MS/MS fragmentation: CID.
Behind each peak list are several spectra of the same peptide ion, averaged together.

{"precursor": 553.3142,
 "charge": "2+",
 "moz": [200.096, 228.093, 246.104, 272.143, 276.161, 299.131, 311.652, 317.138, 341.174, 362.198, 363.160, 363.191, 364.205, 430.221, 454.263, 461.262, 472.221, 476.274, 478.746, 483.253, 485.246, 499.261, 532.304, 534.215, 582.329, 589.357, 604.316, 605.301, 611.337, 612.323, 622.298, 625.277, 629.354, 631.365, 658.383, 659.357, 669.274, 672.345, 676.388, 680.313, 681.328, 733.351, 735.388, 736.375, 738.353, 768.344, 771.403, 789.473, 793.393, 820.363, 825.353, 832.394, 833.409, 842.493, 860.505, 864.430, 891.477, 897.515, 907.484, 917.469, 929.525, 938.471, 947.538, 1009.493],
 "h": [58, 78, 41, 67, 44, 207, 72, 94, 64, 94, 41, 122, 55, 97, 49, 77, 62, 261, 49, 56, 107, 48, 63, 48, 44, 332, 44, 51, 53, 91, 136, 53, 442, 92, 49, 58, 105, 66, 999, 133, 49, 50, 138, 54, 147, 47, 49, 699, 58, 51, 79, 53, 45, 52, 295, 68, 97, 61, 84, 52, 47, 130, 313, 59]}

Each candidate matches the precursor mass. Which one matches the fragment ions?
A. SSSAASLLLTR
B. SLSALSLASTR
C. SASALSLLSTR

Which one? C, SASALSLLSTR.

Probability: 0.99
Marked peaks: 228.093 b3-H2O, 246.104 b3, 276.161 y2, 299.131 b4-H2O, 317.138 b4, 363.191 y3, 430.221 b5, 476.274 y4, 589.357 y5, 612.323 b7-H2O, 658.383 y6-H2O, 659.357 y6-NH3, 676.388 y6, 789.473 y7, 842.493 y8-H2O, 860.505 y8, 929.525 y9-H2O, 947.538 y9